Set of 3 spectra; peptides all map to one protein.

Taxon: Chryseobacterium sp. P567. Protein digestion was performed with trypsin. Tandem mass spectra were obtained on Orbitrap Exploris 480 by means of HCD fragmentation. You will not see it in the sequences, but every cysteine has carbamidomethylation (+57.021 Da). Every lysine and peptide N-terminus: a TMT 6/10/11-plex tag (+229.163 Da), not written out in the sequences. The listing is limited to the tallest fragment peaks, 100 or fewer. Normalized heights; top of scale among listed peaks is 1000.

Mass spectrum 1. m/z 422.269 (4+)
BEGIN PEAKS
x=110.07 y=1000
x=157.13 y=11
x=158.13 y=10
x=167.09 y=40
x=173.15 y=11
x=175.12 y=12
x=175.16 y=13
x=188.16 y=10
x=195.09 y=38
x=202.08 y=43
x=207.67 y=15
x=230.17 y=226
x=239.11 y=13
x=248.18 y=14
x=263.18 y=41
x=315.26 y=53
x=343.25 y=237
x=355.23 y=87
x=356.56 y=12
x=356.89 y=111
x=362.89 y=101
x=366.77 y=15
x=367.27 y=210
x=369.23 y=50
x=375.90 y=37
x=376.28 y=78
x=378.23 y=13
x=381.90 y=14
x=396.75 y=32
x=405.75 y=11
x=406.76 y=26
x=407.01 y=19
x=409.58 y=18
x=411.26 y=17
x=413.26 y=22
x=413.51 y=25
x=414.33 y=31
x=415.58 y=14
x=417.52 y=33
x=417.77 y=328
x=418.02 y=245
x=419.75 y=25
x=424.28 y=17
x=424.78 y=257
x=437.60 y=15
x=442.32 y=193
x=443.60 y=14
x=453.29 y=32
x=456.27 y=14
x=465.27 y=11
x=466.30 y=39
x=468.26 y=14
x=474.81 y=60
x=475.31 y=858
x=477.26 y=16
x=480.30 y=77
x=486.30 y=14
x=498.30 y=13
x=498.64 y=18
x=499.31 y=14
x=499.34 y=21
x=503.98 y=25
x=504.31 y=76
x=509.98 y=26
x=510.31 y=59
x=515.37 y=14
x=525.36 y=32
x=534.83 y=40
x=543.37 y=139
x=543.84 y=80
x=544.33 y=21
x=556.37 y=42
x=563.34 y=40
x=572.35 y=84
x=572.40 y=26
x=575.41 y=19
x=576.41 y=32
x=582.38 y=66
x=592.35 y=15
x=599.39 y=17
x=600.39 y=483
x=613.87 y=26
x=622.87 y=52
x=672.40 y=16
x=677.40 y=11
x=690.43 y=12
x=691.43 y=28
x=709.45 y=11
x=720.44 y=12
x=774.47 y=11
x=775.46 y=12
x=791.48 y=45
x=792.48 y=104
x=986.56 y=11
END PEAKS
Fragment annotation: 110.07 is Imm-H, 167.09 is GH-CO internal, 195.09 is GH internal, 230.17 is tag ion, 239.11 is HT internal, 315.26 is a(1), 343.25 is b(1), 362.89 is y(5)^3+, 367.27 is y(2)^2+, 369.23 is b(5)^2+, 376.28 is y(1), 381.90 is y(6)^3+, 414.33 is a(2), 415.58 is y(7)^3+, 417.77 is parent-H2O^4+, 418.02 is parent-H2O^4+ iso1, 419.75 is b(6)^2+, 424.78 is y(3)^2+, 437.60 is b(8)^3+, 442.32 is b(2), 466.30 is y(4)-H2O^2+, 468.26 is b(7)-H2O^2+, 475.31 is y(4)^2+, 477.26 is b(7)^2+, 515.37 is a(3), 525.36 is b(3)-H2O, 534.83 is y(5)-H2O^2+, 543.37 is b(3), 543.84 is y(5)^2+, 563.34 is y(6)-H2O^2+, 572.35 is y(6)^2+, 572.40 is a(4), 582.38 is b(4)-H2O, 600.39 is b(4), 613.87 is y(7)-H2O^2+, 622.87 is y(7)^2+, 672.40 is y(8)^2+
Peptide matches:
1. LVTGHTDKK	0.99

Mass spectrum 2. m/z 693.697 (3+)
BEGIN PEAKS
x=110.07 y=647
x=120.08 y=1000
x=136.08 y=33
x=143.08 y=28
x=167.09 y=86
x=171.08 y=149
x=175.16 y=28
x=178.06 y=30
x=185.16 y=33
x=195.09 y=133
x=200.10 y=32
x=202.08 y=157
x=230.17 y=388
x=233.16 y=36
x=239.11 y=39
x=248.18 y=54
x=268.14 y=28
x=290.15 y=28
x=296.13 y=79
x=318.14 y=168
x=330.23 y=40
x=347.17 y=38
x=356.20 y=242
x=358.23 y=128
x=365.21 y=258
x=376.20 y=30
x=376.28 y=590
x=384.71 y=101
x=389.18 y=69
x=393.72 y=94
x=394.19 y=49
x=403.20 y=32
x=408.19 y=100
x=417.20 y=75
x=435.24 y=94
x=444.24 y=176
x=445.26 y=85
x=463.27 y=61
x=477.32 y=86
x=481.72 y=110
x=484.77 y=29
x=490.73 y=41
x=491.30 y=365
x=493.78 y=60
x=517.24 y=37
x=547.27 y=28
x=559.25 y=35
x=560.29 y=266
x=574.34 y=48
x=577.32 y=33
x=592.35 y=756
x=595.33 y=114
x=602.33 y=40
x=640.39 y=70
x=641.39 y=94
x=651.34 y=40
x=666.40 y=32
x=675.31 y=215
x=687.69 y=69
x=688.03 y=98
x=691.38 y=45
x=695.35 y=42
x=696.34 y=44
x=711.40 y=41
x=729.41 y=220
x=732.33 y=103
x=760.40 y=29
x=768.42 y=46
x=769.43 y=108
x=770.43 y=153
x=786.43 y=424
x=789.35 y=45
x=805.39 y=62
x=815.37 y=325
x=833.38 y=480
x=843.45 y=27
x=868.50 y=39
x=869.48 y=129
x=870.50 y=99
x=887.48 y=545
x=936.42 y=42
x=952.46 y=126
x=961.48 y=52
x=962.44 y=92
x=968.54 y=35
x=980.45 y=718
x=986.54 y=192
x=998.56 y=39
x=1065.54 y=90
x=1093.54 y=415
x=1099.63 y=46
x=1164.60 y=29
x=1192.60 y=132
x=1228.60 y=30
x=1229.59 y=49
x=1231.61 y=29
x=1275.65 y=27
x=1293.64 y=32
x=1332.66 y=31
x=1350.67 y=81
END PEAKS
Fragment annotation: 110.07 is Imm-H, 120.08 is Imm-F, 167.09 is GH-CO internal, 195.09 is GH internal, 230.17 is tag ion, 239.11 is HT internal, 296.13 is TGH internal, 330.23 is a(1), 356.20 is y(4)-H2O^2+, 358.23 is b(1), 365.21 is y(4)^2+, 376.28 is y(1), 384.71 is y(5)-H2O^2+, 393.72 is y(5)^2+, 435.24 is y(6)-H2O^2+, 444.24 is y(6)^2+, 445.26 is b(2), 484.77 is y(7)-H2O^2+, 491.30 is y(2), 493.78 is y(7)^2+, 560.29 is b(3), 574.34 is y(3)-H2O, 592.35 is y(3), 675.31 is b(4), 687.69 is parent-H2O^3+, 688.03 is parent-NH3^3+, 711.40 is y(4)-H2O, 729.41 is y(4), 732.33 is b(5), 760.40 is y(12)^2+, 768.42 is y(5)-H2O, 786.43 is y(5), 805.39 is a(6), 815.37 is b(6)-H2O, 833.38 is b(6), 887.48 is y(6), 952.46 is a(7), 962.44 is b(7)-H2O, 968.54 is y(7)-H2O, 980.45 is b(7), 986.54 is y(7), 1065.54 is a(8), 1093.54 is b(8), 1099.63 is y(8), 1192.60 is b(9), 1275.65 is b(10)-H2O, 1332.66 is b(11)-H2O, 1350.67 is b(11)
Peptide matches:
1. QSN(+0.98)DGTFLVTGHTDK	0.99

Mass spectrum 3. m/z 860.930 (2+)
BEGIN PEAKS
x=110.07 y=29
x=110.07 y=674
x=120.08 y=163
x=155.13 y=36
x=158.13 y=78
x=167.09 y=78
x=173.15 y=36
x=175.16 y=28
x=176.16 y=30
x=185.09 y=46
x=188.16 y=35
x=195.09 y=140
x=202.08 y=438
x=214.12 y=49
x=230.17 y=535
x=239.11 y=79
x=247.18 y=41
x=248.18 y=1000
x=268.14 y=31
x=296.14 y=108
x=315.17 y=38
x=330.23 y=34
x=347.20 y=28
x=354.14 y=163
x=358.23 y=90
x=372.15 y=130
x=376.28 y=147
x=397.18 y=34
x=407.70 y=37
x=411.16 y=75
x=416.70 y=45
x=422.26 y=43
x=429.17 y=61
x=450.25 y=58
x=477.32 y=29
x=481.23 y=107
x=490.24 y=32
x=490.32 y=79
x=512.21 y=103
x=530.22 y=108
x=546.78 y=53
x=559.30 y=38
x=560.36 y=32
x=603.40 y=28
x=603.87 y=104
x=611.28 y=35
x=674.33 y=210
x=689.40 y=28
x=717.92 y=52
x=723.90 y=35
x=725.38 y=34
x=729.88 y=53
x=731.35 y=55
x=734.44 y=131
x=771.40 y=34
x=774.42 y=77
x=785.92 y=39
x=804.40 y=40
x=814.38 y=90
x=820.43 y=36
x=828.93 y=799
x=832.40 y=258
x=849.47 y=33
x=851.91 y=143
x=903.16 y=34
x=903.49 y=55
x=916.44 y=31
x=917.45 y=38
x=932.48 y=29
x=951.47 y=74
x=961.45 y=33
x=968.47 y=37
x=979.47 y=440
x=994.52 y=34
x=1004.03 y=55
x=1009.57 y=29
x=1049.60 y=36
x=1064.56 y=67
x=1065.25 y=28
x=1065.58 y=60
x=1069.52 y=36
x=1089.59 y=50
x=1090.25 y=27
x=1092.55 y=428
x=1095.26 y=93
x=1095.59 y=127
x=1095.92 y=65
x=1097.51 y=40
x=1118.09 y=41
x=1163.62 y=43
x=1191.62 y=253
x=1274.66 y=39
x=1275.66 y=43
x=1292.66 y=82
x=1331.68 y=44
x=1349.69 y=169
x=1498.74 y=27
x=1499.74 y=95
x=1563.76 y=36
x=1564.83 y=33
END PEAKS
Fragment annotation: 110.07 is Imm-H, 120.08 is Imm-F, 230.17 is tag ion, 296.14 is TGH internal, 330.23 is a(1), 354.14 is y(3)-H2O, 358.23 is b(1), 372.15 is y(3), 397.18 is TGHT internal, 411.16 is y(4)-H2O, 429.17 is y(4), 512.21 is y(5)-H2O, 530.22 is y(5), 559.30 is b(3), 611.28 is y(6)-H2O, 674.33 is b(4), 731.35 is b(5), 804.40 is a(6), 814.38 is b(6)-H2O, 832.40 is b(6), 851.91 is parent-H2O^2+, 951.47 is a(7), 961.45 is b(7)-H2O, 979.47 is b(7), 1064.56 is a(8), 1092.55 is b(8), 1163.62 is a(9), 1191.62 is b(9), 1274.66 is b(10)-H2O, 1275.66 is b(10)-H2O iso1, 1292.66 is b(10), 1331.68 is b(11)-H2O, 1349.69 is b(11)
Peptide matches:
1. QSNDGTFLVTGHTD	0.90

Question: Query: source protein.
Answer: OmpA family protein (EU348_11990, A0A411DNB2, Chryseobacterium indologenes).

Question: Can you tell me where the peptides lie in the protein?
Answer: QSNDGTFLVTGHTD (385-398), QSNDGTFLVTGHTDK (385-399), LVTGHTDKK (392-400).

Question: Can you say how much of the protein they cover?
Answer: 16 of 503 amino acid residues (3%).